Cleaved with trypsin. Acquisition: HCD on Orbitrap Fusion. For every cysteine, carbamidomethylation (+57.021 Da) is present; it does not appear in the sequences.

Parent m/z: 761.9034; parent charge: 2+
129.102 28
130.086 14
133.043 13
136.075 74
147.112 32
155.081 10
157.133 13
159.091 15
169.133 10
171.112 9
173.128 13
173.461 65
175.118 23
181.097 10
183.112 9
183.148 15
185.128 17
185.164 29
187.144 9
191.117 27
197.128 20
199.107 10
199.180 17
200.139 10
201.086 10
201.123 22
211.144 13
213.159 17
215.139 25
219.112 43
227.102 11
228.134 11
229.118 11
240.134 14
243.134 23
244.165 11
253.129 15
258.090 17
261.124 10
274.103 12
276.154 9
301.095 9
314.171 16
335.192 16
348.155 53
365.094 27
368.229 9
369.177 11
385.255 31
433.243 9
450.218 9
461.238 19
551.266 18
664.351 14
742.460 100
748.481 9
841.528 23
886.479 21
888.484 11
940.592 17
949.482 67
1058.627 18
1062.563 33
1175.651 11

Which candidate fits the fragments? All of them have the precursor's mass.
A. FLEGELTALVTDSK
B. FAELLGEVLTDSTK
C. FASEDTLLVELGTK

Answer: B (FAELLGEVLTDSTK).

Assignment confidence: 0.99
Ions assigned: 147.112 (y1), 335.192 (y3), 450.218 (y4), 551.266 (y5), 664.351 (y6), 949.482 (y9), 1062.563 (y10), 1175.651 (y11), 219.112 (b2), 348.155 (b3), 461.238 (b4), 129.102 (y1-18), 130.086 (y1-17), 191.117 (a2), 433.243 (a4), 314.171 (internal AEL)